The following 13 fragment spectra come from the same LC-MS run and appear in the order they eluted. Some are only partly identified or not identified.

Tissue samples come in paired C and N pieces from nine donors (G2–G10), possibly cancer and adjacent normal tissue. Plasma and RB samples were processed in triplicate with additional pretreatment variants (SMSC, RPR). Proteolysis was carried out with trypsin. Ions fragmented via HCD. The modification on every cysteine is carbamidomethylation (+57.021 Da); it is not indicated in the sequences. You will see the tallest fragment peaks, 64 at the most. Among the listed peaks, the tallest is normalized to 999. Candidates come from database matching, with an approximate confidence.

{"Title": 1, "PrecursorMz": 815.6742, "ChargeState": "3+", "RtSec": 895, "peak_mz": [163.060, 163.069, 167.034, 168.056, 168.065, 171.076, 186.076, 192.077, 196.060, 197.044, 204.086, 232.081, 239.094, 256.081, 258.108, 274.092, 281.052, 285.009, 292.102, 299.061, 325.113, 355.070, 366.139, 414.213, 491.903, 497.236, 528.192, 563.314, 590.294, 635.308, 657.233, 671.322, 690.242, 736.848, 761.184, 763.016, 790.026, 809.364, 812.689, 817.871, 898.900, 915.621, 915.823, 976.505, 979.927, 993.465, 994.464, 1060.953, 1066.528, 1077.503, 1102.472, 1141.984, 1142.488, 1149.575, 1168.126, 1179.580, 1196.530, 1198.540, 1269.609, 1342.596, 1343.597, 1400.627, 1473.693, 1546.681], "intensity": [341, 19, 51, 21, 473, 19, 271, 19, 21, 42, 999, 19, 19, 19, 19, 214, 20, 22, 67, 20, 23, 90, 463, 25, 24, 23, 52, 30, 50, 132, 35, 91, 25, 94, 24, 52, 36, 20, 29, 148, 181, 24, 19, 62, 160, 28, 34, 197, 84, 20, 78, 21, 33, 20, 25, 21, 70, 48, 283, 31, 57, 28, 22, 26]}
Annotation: none
Candidates: not identified

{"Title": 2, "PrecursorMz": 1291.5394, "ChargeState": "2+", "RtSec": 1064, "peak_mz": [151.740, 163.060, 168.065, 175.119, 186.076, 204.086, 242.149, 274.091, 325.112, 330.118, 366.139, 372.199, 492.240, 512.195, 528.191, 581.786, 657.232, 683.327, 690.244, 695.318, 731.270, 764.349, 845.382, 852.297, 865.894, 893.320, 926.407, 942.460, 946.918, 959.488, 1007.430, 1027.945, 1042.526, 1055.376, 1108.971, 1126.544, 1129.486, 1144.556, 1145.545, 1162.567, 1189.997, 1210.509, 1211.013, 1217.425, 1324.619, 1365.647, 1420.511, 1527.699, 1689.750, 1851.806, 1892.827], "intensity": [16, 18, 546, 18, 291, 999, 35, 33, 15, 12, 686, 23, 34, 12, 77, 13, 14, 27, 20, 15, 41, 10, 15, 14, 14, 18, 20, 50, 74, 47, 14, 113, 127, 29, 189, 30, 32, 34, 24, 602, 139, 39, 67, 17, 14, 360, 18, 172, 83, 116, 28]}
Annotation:
y1 +R	175.119
b2 +LQ	242.149
ox HexNAc-2H2O	168.065
ox HexNAc-H2O	186.076
ox HexNAc	204.086
ox HexHexNAc	366.139
ox Hex2HexNAc	528.191
Y1(2+)	581.786
Y2(2+)	683.327
Y3(2+)	764.349
Y4(2+)	845.382
Y5(2+)	926.407
Y0	959.488
Y1	1162.567
Y2	1365.647
Y3	1527.699
Y4	1689.750
Y5	1851.806
Candidates:
  LQLSNDNR with an N-glycan of about 1623 Da, composition not settled [90%]

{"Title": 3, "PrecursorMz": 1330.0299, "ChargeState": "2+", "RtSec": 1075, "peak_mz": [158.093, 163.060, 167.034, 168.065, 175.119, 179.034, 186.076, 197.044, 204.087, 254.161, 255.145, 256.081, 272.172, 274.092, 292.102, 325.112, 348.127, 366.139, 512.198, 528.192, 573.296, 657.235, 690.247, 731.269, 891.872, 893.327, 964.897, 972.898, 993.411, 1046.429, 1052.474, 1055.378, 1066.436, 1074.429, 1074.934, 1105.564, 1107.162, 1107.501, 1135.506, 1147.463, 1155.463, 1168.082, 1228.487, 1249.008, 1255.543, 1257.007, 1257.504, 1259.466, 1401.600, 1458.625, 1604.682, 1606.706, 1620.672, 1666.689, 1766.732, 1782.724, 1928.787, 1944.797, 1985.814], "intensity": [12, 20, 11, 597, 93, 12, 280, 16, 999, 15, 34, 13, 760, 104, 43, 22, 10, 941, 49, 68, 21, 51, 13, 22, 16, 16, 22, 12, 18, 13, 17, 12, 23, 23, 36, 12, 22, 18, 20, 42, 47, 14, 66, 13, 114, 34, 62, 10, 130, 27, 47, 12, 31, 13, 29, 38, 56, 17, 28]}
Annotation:
y1 +R	175.119
y2 +P	272.172
y5 +SVD	573.296
y1-NH3	158.093
y2-H2O	254.161
y2-NH3	255.145
ox HexNAc-2H2O	168.065
ox HexNAc-H2O	186.076
ox HexNAc	204.087
ox HexHexNAc	366.139
ox HexHexNAcFuc	512.198
ox Hex2HexNAc	528.192
Y4(2+)	891.872
Y5(2+)	972.898
Y0	1052.474
Y1	1255.543
Y1+Fuc	1401.600
Y2	1458.625
Y2+Fuc	1604.682
Y3	1620.672
Y4	1782.724
Y5	1944.797
Candidates:
  SYNDSVDPR with an N-glycan of about 1607 Da, composition not settled [90%]

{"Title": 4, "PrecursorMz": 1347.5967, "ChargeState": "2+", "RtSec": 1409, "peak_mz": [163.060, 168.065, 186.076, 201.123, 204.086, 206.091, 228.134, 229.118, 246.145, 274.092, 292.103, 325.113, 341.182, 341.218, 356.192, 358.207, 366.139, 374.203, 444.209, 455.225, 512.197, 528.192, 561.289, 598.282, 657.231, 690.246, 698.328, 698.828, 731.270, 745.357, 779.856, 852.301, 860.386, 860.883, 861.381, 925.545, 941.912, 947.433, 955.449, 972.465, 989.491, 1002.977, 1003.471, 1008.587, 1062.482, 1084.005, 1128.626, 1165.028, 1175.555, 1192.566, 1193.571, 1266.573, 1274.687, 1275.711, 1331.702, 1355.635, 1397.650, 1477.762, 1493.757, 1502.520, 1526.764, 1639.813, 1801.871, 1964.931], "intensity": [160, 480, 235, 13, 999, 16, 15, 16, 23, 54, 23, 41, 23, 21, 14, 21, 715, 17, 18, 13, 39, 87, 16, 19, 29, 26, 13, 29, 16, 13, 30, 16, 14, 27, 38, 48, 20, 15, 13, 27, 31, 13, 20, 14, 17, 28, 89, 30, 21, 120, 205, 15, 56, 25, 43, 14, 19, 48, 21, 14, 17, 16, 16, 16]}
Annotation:
y3 +PNK	358.207
b3 +LLN	341.218
y3-NH3	341.182
y4-NH3	455.225
ox HexNAc-2H2O	168.065
ox HexNAc-H2O	186.076
ox HexNAc	204.086
ox HexHexNAc	366.139
ox HexHexNAcFuc	512.197
ox Hex2HexNAc	528.192
Y0	925.545
Y1	1128.626
Y1+Fuc	1274.687
Y2	1331.702
Y2+Fuc	1477.762
Y3	1493.757
internal LN	228.134
Candidates:
  LLNINPNK, glycosylated (about 1769 Da of glycan, composition uncertain) [90%]

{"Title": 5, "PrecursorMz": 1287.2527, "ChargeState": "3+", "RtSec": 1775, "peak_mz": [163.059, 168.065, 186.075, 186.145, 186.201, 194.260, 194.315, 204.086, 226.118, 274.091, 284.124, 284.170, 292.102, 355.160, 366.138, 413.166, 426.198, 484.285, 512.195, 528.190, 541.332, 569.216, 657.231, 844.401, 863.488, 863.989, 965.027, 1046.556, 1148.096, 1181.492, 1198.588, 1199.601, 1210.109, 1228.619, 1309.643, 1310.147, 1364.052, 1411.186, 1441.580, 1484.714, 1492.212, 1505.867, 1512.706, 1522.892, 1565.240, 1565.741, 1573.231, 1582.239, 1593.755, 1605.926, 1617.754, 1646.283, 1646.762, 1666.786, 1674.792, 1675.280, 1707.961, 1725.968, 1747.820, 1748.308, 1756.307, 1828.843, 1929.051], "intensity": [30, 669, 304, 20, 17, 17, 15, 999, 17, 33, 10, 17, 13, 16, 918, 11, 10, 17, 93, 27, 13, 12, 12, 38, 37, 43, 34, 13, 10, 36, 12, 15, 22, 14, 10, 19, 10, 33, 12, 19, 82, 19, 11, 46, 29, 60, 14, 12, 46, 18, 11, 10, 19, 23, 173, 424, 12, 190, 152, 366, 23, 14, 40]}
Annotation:
y2 +HK	284.170
y4 +SI	484.285
b6	541.332
ox HexNAc-2H2O	168.065
ox HexNAc-H2O	186.075
ox HexNAc	204.086
ox HexHexNAc	366.138
ox HexHexNAcFuc	512.195
ox Hex2HexNAc	528.190
Y1(2+)	863.488
Y2(2+)	965.027
Y0	1522.892
Y1	1725.968
Y2	1929.051
Y1(2+)+i	863.989
Candidates:
  VVTVAALGTNISIHK carrying about 2337 Da of N-glycan of unsettled composition [90%]

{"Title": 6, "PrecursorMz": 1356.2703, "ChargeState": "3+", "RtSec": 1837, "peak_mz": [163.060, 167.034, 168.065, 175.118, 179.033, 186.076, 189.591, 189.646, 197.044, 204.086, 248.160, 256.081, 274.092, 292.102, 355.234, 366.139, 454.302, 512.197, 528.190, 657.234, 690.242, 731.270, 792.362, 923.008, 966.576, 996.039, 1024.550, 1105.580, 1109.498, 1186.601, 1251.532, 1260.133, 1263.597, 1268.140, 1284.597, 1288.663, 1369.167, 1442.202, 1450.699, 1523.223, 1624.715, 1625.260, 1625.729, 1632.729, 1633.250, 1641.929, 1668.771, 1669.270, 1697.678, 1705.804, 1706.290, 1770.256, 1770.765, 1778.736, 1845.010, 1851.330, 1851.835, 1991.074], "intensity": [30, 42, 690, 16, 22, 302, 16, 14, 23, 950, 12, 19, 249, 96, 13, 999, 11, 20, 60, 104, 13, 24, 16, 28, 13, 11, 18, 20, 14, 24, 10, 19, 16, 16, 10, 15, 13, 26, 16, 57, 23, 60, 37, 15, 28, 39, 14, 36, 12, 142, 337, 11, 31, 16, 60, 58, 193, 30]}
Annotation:
y2 +TK	248.160
b3 +LLQ	355.234
b4 +V	454.302
b8	966.576
ox HexNAc-2H2O	168.065
ox HexNAc-H2O	186.076
ox HexNAc	204.086
ox NeuAc-H2O	274.092
ox NeuAc	292.102
ox HexHexNAc	366.139
ox HexHexNAcFuc	512.197
ox Hex2HexNAc	528.190
ox HexHexNAcNeuAc	657.234
Y1(2+)	923.008
Y1+Fuc(2+)	996.039
Y2(2+)	1024.550
Y3(2+)	1105.580
Y4(2+)	1186.601
Y0	1641.929
Y1	1845.010
Y1+Fuc	1991.074
Candidates:
  LLQVVYLHSNN[+2424.8671]ITK [90%]
Matched intensity: 72%
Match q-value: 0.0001

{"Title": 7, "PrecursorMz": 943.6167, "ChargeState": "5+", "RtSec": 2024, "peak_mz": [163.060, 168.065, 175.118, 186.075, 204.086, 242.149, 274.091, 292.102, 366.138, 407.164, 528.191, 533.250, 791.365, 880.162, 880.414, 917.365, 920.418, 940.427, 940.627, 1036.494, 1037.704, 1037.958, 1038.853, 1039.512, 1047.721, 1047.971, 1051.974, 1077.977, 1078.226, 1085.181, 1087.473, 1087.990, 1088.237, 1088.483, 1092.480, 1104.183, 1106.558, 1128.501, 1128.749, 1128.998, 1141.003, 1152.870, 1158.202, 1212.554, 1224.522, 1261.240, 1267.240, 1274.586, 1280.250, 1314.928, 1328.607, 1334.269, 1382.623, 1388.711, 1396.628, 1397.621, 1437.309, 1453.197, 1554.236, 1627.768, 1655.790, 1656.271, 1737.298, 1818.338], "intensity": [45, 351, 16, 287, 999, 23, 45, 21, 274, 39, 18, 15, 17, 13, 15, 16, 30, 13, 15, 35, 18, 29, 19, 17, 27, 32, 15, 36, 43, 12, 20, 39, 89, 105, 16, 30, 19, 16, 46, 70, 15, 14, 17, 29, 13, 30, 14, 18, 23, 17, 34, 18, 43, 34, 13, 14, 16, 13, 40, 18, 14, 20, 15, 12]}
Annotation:
y1 +R	175.118
y4 +PTC	533.250
y7 +SHC	917.365
y9 +GI	1087.473
y10 +H	1224.522
y12 +TA	1396.628
b2 +IQ	242.149
b20(2+)	1106.558
y6-NH3(2+)	407.164
b9-NH3	1036.494
ox HexNAc-2H2O	168.065
ox HexNAc-H2O	186.075
ox HexNAc	204.086
ox HexHexNAc	366.138
ox Hex2HexNAc	528.191
Y1+Fuc(3+)	1085.181
Y2(3+)	1104.183
Y2+Fuc(3+)	1152.870
Y3(3+)	1158.202
Y1(2+)	1554.236
Y2(2+)	1655.790
y12+i	1397.621
Candidates:
  IQGEEIVFHDLNLTAHGISHCPTCR with an N-glycan of about 1810 Da, composition not settled [90%]

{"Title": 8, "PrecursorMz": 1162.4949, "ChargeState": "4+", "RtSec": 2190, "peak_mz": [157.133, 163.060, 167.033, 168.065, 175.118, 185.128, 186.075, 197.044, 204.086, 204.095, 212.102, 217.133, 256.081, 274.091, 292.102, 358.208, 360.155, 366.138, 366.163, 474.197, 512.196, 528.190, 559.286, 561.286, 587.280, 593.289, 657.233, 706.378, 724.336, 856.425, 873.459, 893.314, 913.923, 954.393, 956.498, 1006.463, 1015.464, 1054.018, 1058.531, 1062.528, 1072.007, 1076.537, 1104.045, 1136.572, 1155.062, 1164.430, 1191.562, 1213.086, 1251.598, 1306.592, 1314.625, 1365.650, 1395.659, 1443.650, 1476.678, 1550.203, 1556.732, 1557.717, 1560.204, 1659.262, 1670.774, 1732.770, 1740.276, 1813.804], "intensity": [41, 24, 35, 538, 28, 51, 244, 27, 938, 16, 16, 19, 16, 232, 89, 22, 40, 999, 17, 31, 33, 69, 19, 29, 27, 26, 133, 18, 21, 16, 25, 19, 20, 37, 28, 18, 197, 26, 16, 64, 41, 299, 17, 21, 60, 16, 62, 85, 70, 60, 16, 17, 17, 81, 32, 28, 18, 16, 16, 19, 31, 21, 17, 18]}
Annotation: none
Candidates: unassigned

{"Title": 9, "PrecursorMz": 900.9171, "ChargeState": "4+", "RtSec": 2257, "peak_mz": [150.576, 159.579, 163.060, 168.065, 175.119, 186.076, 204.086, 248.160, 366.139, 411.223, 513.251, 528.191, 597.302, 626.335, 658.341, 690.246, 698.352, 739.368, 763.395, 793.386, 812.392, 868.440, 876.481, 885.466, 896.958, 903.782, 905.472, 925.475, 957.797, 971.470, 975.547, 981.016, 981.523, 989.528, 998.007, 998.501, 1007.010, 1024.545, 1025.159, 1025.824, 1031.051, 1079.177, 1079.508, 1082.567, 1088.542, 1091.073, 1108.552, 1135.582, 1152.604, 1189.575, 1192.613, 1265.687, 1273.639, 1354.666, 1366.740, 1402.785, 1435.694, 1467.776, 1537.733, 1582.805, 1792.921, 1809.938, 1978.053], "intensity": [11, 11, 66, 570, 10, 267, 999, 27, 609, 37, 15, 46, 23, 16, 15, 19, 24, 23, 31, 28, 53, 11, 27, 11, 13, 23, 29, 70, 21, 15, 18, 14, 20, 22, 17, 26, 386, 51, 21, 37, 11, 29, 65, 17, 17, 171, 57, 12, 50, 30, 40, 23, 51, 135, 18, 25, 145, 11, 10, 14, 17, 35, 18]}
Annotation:
y1 +R	175.119
y4 +SHN	513.251
y5 +L	626.335
y6 +H	763.395
y7 +L	876.481
y8 +V	975.547
y12	1402.785
ox HexNAc-2H2O	168.065
ox HexNAc-H2O	186.076
ox HexNAc	204.086
ox HexHexNAc	366.139
ox Hex2HexNAc	528.191
Y0(2+)	989.528
Y1(2+)	1091.073
Y2(2+)	1192.613
Y3(2+)	1273.639
Y4(2+)	1354.666
Y5(2+)	1435.694
Y0	1978.053
Candidates:
  NSFN[+1622.5816]ISNLLVLHLSHNR [90%]
Matched intensity: 68%
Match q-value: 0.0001

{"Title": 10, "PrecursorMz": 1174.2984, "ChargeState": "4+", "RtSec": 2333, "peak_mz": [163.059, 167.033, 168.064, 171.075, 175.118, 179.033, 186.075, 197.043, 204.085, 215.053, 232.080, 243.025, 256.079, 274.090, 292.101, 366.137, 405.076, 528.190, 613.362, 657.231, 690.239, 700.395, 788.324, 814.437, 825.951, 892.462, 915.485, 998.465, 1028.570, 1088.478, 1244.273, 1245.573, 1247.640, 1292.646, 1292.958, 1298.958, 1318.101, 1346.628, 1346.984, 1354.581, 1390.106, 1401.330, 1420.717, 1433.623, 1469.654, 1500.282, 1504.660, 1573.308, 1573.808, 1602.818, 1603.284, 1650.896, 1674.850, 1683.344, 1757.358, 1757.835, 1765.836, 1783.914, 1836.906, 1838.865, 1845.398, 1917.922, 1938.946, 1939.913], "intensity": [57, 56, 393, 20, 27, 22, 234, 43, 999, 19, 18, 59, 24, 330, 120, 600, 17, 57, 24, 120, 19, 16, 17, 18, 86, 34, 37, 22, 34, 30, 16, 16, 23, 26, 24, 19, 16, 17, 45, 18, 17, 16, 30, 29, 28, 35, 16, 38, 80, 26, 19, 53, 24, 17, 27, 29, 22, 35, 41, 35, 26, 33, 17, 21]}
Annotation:
y1 +R	175.118
y5	613.362
y6 +S	700.395
y7 +N	814.437
y8 +T	915.485
y9 +L	1028.570
y15	1650.896
y15(2+)	825.951
ox HexNAc-2H2O	168.064
ox HexNAc-H2O	186.075
ox HexNAc	204.085
ox NeuAc-H2O	274.090
ox NeuAc	292.101
ox HexHexNAc	366.137
ox Hex2HexNAc	528.190
ox HexHexNAcNeuAc	657.231
Y1(2+)	1500.282
Y1+Fuc(2+)	1573.308
Y2+Fuc(2+)	1674.850
Y1+Fuc(2+)+i	1573.808
Candidates:
  RSN[+1897.6821]YTPITNVPPEVTVLTNSPVELR [90%]
Matched intensity: 74%
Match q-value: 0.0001

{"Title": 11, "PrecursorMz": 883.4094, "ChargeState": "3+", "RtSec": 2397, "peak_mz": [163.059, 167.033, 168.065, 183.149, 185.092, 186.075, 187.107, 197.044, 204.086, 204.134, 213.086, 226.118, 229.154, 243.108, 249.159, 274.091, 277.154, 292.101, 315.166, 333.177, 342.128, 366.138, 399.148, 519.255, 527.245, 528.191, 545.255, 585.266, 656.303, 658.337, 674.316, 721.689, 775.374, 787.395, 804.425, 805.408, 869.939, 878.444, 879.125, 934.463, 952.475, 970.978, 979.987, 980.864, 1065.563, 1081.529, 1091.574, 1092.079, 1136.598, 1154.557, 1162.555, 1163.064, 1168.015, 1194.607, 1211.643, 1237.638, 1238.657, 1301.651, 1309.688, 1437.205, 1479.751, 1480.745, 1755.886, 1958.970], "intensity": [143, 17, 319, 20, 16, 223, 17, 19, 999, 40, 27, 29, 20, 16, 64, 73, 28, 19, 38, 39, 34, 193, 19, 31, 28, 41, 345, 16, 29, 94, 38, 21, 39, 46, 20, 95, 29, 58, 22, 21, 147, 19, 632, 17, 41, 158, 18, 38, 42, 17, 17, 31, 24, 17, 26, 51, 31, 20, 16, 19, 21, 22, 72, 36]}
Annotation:
y2 +GK	204.134
y3 +E	333.177
y5 +PD	545.255
y6 +L	658.337
y7 +F	805.408
y8 +F	952.475
y9 +I	1065.563
y10 +A	1136.598
y11 +T	1237.638
y14 +GNA	1479.751
b2 +YL	277.154
b5 +GNA	519.255
b8 +TAI	804.425
b11 +FFL	1211.643
y2-NH3	187.107
y3-H2O	315.166
y5-H2O	527.245
b7-NH3	674.316
b8-NH3	787.395
b9-NH3	934.463
b10-NH3	1081.529
b11-NH3	1194.607
a2	249.159
ox HexNAc-2H2O	168.065
ox HexNAc-H2O	186.075
ox HexNAc	204.086
ox HexHexNAc	366.138
ox Hex2HexNAc	528.191
Y3(3+)	775.374
Y0(2+)	878.444
Y1(2+)	979.987
Y3(2+)	1162.555
Y0	1755.886
Y1	1958.970
internal PD-CO	185.092
internal PD	213.086
internal GNA	243.108
internal PDE	342.128
internal PDEG	399.148
Y3(2+)+i	1163.064
y14+i	1480.745
Candidates:
  YLGNATAIFFLPDEGK, glycosylated (about 892 Da of glycan, composition uncertain) [90%]

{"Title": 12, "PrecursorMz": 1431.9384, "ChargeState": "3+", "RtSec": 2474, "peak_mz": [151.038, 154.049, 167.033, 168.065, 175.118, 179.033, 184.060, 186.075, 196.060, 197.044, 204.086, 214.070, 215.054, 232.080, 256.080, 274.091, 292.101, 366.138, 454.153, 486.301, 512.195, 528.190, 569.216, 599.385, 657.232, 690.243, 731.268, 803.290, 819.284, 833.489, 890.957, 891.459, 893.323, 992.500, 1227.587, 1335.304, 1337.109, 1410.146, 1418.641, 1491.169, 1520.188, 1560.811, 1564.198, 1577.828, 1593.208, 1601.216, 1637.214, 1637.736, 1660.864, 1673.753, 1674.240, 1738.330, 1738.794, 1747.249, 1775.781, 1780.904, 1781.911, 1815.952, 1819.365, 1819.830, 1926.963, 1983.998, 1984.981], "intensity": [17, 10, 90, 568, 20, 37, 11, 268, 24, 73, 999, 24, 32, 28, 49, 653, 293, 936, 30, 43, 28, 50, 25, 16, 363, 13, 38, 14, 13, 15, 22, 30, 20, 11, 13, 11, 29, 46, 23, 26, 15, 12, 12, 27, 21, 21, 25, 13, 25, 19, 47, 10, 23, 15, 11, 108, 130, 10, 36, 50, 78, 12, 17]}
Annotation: none
Candidates: none found

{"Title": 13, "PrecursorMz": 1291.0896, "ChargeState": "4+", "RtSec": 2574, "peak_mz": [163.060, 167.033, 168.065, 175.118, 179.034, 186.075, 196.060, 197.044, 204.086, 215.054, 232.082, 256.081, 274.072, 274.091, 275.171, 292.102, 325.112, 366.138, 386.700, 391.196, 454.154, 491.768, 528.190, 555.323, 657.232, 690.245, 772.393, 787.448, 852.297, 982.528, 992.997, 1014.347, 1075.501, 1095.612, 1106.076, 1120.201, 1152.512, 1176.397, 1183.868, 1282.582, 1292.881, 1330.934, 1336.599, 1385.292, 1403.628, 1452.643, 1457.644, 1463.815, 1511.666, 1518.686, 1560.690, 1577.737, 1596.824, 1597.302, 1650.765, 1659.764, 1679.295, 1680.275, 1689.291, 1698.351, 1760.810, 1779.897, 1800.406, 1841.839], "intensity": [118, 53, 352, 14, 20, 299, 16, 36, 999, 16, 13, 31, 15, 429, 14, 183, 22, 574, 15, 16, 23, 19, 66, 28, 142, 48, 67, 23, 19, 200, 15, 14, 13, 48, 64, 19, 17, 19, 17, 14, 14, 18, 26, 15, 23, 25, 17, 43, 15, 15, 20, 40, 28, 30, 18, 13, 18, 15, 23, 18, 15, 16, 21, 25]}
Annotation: none
Candidates: no peptide assigned